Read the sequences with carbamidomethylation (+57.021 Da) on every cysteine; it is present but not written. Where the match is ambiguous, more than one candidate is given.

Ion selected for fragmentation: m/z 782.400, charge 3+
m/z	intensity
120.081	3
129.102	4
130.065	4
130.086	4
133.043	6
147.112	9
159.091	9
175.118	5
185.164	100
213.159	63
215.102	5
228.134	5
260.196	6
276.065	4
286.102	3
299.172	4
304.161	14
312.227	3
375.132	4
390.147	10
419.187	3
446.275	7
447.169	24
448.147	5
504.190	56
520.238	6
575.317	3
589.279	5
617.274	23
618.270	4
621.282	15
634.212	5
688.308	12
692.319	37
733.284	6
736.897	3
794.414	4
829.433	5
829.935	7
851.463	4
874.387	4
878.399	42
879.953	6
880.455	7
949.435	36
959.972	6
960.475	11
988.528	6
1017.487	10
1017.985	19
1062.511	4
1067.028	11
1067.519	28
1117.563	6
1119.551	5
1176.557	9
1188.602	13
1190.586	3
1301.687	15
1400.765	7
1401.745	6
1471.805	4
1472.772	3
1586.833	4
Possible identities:
  VIVDCTADAVIAEHYLEWLK | very strong, 99%
PTMs: only the fixed ones | Formula: C107H165N25O32S | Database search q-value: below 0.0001 | From protein: ACT domain-containing protein (AXG93_3491s1010, A0A176VPN1) | Residues: 664-683 | Residues whose order the peaks leave open: V1-I2, Y15-L16
Identified fragments:
| m/z | ion |
|---|---|
| 185.16 | a_2 |
| 213.16 | b_2 |
| 1017.99 | y_17++ 13C |
| 1301.69 | y_10 |
| 1188.60 | y_9 |
| 960.48 | y_16++ 13C |
| 1067.03 | y_18++ |
| 1017.49 | y_17++ |
| 147.11 | y_1 |
| 159.09 | immonium W |
| 880.46 | y_15++ 13C |
| 1400.77 | y_11 |
| 446.28 | y_3 |
| 829.94 | y_14++ 13C |
| 988.53 | y_7 |
| 879.95 | y_15++ |
| 1117.56 | y_8 |
| 133.04 | immonium C(cam) |
| 959.97 | y_16++ |
| 260.20 | y_2 |
| 448.15 | int DCTA |
| 829.43 | y_14++ |
| 874.39 | b_8 |
| 1586.83 | y_13 |
| 129.10 | y_1-H2O |
| 375.13 | int VDC |
| 130.09 | y_1-NH3 |
| 1471.81 | y_12 |
| 851.46 | y_6 |
| 312.23 | b_3 |
| 575.32 | y_4 |

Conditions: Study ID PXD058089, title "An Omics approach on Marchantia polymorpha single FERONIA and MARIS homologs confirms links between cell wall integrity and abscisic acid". Sample organism: Marchantia polymorpha. The protein sample was treated with trypsin for digestion. Acquisition: HCD on Q Exactive Plus.